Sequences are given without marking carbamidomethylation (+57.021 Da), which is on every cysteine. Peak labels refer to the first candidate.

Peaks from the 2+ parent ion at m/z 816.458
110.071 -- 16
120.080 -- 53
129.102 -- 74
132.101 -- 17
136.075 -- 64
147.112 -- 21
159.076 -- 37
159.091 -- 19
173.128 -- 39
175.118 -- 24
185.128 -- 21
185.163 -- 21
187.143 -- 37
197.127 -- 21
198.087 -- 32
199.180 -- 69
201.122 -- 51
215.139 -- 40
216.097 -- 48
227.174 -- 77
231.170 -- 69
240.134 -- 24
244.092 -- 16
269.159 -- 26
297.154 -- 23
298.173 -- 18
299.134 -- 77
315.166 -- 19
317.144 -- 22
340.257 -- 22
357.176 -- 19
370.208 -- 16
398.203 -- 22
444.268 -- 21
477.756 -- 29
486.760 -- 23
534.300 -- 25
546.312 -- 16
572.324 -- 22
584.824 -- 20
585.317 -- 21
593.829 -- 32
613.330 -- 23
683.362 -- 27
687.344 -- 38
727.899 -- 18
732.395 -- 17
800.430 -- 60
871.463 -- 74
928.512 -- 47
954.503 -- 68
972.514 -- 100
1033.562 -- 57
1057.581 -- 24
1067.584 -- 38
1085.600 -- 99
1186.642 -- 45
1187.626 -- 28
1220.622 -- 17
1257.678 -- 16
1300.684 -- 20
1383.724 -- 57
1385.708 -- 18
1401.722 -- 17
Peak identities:
mz,ion
972.514,b9
1085.600,b10
871.463,b8
231.170,y2
954.503,b9-H2O
800.430,b7
1383.724,b14-H2O
201.122,int(TV)
216.097,int(TGG)
1186.642,b11
215.139,int(TL)
173.128,int(TV-CO)
687.344,b6
1067.584,b10-H2O
159.076,int(TG)
187.143,int(TL-CO)
593.829,b11++
198.087,int(TGG-H2O)
477.756,b9-H2O++
534.300,b10-H2O++
486.760,b9++
613.330,b12-H2O++
572.324,b5
317.144,int(TGGT)
197.127,int(TL-H2O)
585.317,b11-NH3++
444.268,b4
185.128,int(IA)
1300.684,b13
584.824,b11-H2O++
357.176,int(LQD)
315.166,int(GGTV)
132.101,y1
1401.722,b14
244.092,int(QD)
Call: KAMLQDIATLTGGTVI
Posterior probability: 99%
Monoisotopic mass: 1630.8964 Da; Share of listed intensity explained: 58%; Bonds covered: 11 of 15; Cleavage: one end was not made by the enzyme

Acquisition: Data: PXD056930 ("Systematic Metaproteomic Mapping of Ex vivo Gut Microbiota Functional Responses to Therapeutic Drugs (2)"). The protease here was trypsin. Acquired on Orbitrap Exploris 480 with HCD.